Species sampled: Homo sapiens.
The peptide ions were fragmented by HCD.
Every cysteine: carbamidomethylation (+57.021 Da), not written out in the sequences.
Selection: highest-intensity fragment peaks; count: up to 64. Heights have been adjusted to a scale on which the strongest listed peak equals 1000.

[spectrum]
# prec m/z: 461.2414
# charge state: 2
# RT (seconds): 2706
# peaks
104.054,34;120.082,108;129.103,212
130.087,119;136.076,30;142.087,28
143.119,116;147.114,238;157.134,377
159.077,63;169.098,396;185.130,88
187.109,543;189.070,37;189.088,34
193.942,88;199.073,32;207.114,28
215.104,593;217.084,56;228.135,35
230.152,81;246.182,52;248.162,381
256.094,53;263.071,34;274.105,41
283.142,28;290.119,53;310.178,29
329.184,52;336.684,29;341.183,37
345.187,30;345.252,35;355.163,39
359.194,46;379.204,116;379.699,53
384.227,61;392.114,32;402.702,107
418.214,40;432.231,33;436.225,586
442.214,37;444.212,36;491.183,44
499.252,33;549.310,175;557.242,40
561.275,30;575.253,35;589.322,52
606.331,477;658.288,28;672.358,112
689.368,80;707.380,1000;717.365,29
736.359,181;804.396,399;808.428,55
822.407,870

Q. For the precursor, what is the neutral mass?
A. The value is 920.468 Da, the product of (m/z − 1.00728) and 2.

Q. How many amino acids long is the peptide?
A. The peptide has 9 residues.

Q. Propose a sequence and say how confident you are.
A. VN[Deamidated]TGIGMTK
Assignment confidence: secure
Lower-ranked matches: none

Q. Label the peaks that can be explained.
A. imm(M) (104.054); y1-18 (129.103); y1-17 (130.087); y1 (147.114); TG internal (159.077); a2 (187.109); GM internal (189.070); N[Deamidated]T-28 internal (189.088); N[Deamidated]T-18 internal (199.073); b2 (215.104); N[Deamidated]T internal (217.084); GIG internal (228.135); y2-18 (230.152); y2 (248.162); N[Deamidated]TG-18 internal (256.094); N[Deamidated]TG internal (274.105); GMT internal (290.119); TGIG internal (329.184); y7-18^2 (345.187); b4-18 (355.163); y3 (379.204); y8-18^2 (402.702); y4-18 (418.214); y4 (436.225); y5 (549.310); y6 (606.331); y7-18 (689.368); y7 (707.380); y8-18 (804.396); y8 (822.407)

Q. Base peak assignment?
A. m/z 707.380 is assigned as y7, that is, the last 7 residues (TGIGMTK), charge 1+.

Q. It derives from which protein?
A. Putative heat shock protein HSP 90-beta 4 (HSP90AB4P, Q58FF6), residues 63 to 71.

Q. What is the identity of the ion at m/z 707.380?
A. That's y7 at m/z 707.380, in other words the last 7 residues (TGIGMTK), charge 1+.

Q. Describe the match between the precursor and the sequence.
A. theoretical_mz=461.2391; error=+4.9 ppm.